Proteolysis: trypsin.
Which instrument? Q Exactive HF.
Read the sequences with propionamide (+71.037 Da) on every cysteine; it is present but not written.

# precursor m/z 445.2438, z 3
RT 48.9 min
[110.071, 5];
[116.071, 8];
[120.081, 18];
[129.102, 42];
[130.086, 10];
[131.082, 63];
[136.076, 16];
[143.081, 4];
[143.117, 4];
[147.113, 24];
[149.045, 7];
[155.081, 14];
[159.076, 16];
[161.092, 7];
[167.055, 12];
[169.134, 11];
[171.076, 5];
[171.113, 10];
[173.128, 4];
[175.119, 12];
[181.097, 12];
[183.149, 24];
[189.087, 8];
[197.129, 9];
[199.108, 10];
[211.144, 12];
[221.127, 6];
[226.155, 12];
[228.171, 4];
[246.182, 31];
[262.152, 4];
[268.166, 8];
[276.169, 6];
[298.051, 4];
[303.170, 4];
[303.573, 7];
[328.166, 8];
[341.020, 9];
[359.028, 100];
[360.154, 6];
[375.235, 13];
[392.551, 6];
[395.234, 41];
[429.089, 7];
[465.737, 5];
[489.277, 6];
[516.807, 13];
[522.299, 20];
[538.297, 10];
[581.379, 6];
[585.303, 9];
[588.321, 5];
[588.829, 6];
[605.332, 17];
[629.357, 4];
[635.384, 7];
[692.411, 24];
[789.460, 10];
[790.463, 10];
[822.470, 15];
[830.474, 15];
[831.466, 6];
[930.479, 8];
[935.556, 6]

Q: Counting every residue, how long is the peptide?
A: 12 residues.

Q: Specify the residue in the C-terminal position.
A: Lysine, K.

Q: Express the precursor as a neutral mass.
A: 1332.710 Da, where the mass equals 3 times (m/z − 1.00728).

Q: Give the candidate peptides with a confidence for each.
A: SAPTFPKPFDVK [confident]

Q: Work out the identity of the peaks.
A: {"147.113": "y1", "246.182": "y2", "605.332": "y5", "303.170": "y5²⁺", "830.474": "y7", "489.277": "y8²⁺", "588.321": "y10²⁺", "159.076": "b2", "129.102": "y1-H2O", "130.086": "y1-NH3", "228.171": "y2-H2O", "585.303": "b11-H2O²⁺", "131.082": "a2", "360.154": "int(PFD)", "120.081": "immonium F"}
Apparently also in the isolation window: VPGIFISR, charge 2, m/z 444.77; its peaks: y1 175.119, b2 197.129, y2 262.152, y3 375.235, y5 635.384, y6 692.411, y7 789.460